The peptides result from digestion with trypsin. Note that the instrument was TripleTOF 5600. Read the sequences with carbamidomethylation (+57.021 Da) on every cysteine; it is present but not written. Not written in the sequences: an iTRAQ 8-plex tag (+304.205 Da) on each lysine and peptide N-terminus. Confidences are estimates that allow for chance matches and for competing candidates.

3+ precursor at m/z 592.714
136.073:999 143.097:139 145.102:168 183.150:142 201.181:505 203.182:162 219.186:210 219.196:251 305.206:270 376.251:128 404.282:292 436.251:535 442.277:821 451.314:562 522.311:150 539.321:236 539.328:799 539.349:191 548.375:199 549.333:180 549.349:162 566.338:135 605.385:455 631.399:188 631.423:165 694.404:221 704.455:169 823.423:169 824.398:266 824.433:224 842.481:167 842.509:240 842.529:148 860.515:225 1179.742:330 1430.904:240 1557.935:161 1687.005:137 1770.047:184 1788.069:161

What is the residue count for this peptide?
Residues: 12.

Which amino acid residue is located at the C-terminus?
K = lysine.

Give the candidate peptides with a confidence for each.
VINAASVIVGPK (confidence 0.99)

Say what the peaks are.
- 451.314: y1
- 605.385: y3
- 404.282: b1
- 842.509: b6-H2O
- 860.515: b6
- 548.375: y2
- 631.399: b3
- 704.455: y4

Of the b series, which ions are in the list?
b1, b3 and b6.

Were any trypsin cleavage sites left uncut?
None.